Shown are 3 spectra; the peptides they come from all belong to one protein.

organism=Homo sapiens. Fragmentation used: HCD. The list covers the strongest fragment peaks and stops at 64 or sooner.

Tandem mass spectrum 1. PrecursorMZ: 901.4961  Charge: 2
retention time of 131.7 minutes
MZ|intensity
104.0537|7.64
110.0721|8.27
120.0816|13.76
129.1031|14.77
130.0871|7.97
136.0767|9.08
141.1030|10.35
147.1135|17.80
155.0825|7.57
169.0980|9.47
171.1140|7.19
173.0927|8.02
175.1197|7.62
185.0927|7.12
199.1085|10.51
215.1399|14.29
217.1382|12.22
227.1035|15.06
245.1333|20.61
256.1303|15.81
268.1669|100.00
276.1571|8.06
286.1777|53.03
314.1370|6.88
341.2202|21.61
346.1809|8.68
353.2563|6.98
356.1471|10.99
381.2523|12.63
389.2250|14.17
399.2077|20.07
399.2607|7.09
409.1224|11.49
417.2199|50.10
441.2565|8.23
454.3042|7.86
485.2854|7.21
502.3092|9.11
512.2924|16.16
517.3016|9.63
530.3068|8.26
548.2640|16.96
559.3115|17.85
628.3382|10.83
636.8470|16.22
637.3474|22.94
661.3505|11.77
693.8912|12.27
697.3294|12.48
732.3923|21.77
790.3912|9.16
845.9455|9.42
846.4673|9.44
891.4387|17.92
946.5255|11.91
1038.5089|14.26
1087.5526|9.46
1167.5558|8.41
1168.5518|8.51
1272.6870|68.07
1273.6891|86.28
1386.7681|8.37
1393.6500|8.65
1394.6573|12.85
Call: ATLMLPTQTISQGAIEK, probability 0.99
Fragment matches: 268.1669 b3-H2O | 1273.6891 y12 13C | 1272.6870 y12 | 286.1777 b3 | 417.2199 b4 | 637.3474 y12²⁺ 13C | 732.3923 y7 | 245.1333 int(LM) | 399.2077 b4-H2O | 147.1135 y1 | 636.8470 y12²⁺ | 512.2924 b5-H2O | 129.1031 y1-H2O | 215.1399 int(TL) | 389.2250 a4 | 217.1382 int(LM-CO) | 946.5255 y9 | 628.3382 y6-NH3 | 199.1085 int(PT) | 517.3016 y5 | 502.3092 a5 | 346.1809 int(TLM) | 530.3068 b5 | 276.1571 y2 | 173.0927 b2 | 130.0871 y1-NH3 | 104.0537 imm(M) | 155.0825 b2-H2O | 171.1140 int(PT-CO)

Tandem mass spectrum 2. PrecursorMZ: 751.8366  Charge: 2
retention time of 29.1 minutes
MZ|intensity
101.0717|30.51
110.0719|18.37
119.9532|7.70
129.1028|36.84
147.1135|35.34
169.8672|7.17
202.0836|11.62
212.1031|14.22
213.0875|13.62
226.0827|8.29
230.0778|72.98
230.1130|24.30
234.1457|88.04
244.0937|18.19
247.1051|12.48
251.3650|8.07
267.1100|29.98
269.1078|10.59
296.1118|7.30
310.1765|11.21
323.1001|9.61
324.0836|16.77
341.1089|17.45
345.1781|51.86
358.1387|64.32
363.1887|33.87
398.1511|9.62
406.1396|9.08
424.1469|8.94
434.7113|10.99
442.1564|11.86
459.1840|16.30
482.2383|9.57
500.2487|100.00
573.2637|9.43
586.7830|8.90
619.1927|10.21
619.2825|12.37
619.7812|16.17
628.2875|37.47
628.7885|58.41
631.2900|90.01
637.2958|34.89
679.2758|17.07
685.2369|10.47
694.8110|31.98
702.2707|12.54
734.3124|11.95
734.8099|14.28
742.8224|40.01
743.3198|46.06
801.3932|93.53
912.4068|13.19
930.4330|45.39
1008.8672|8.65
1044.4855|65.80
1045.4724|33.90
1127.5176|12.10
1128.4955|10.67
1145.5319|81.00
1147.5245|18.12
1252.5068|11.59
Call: NDQTNEGIMHESK, probability 0.99
Fragment matches: 500.2487 y4 | 801.3932 y7 | 631.2900 y5 | 234.1457 y2 | 1145.5319 y10 | 230.0778 b2 | 1044.4855 y9 | 358.1387 b3 | 628.7885 y11-NH3²⁺ | 345.1781 y3-H2O | 743.3198 parent-NH3²⁺ | 930.4330 y8 | 742.8224 parent-H2O²⁺ | 628.2875 y11-H2O²⁺ | 129.1028 y1-H2O | 147.1135 y1 | 637.2958 y11²⁺ | 363.1887 y3 | 694.8110 y12²⁺ | 101.0717 imm(Q) | 267.1100 int(HE) | 230.1130 int(QT) | 110.0719 imm(H) | 244.0937 int(DQ) | 341.1089 b3-NH3 | 459.1840 b4 | 212.1031 int(QT-H2O) | 702.2707 b6 | 1127.5176 y10-H2O | 442.1564 b4-NH3 | 202.0836 a2 | 1252.5068 b11-NH3 | 1128.4955 y10-NH3 | 269.1078 int(MH) | 685.2369 b6-NH3 | 398.1511 int(MHE) | 482.2383 y4-H2O | 573.2637 y10²⁺

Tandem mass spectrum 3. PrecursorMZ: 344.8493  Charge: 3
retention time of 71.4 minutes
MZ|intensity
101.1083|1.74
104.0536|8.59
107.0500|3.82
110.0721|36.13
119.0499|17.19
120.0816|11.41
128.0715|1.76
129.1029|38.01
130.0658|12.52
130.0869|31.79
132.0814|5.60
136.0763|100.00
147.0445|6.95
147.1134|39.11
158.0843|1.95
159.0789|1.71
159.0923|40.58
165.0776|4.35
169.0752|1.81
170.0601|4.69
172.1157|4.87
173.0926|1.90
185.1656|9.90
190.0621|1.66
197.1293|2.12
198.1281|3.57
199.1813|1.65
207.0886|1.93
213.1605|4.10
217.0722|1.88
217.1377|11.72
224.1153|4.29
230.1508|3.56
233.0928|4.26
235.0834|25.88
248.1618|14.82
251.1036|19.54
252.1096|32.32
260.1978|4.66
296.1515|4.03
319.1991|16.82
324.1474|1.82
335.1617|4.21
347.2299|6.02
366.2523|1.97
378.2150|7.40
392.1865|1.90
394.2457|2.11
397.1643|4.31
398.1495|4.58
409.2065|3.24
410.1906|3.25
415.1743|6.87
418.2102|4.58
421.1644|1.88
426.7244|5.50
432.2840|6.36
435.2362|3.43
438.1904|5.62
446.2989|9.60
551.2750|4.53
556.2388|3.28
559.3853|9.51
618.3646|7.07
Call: YNHWLATK, probability 0.99
Fragment matches: 136.0763 imm(Y) | 159.0923 imm(W) | 147.1134 y1 | 129.1029 y1-H2O | 110.0721 imm(H) | 252.1096 int(NH) | 130.0869 y1-NH3 | 319.1991 y3 | 248.1618 y2 | 378.2150 y6²⁺ | 618.3646 y5 | 415.1743 b3 | 432.2840 y4 | 438.1904 int(NHW) | 426.7244 y7-NH3²⁺ | 398.1495 b3-NH3 | 551.2750 int(NHWL) | 397.1643 b3-H2O | 224.1153 int(NH-CO) | 296.1515 int(HW-CO) | 230.1508 y2-H2O | 435.2362 y7²⁺ | 173.0926 int(AT) | 324.1474 int(HW) | 101.1083 imm(K)

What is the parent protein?
Carbamoyl-phosphate synthase [ammonia], mitochondrial (CPS1, P31327).

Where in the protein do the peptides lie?
YNHWLATK (140-147), NDQTNEGIMHESK (357-369), ATLMLPTQTISQGAIEK (1206-1222).

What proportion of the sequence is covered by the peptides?
The peptides include 38 of the 1500 residues of the protein (3%).